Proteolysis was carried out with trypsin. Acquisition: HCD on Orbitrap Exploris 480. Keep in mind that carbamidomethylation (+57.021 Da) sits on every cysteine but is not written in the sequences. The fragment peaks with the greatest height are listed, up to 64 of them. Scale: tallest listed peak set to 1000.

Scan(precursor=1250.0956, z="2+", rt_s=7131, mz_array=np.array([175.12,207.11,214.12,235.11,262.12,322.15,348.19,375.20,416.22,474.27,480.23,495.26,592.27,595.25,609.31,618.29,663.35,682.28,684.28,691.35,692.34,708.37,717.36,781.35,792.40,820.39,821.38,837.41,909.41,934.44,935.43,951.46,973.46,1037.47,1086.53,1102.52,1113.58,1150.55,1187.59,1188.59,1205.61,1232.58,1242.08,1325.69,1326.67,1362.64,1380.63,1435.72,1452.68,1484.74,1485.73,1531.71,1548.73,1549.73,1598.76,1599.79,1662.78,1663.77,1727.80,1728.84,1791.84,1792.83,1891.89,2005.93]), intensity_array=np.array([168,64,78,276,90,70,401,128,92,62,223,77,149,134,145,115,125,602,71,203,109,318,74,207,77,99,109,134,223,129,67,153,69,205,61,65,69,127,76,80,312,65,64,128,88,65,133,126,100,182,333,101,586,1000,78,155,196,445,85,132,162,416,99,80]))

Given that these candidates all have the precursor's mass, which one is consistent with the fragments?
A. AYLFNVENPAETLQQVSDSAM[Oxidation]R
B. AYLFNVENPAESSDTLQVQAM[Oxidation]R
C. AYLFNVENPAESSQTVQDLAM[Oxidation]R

Answer: A, AYLFNVENPAETLQQVSDSAM[Oxidation]R.

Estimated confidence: 99%
Fragment assignments: y1 175.12, a2 207.11, int. NV 214.12, b2 235.11, int. FN 262.12, y2 322.15, b3 348.19, int. LFN 375.20, y4-CH4SO 416.22, int. LFNV 474.27, y4 480.23, b4 495.26, b5-NH3 592.27, y5 595.25, b5 609.31, y6-CH4SO 618.29, y6 682.28, b6-NH3 691.35, b6 708.37, y7-CH4SO 717.36, y7 781.35, b7-NH3 820.39, b7 837.41, y8 909.41, b8-NH3 934.44, b8 951.46, y9 1037.47, b10-NH3 1102.52, y10 1150.55, y12-H2O 1362.64, y12 1380.63, y14-CH4SO 1484.74, y14-NH3 1531.71, y14 1548.73, y14 iso1 1549.73, y15 1662.78, y16 1791.84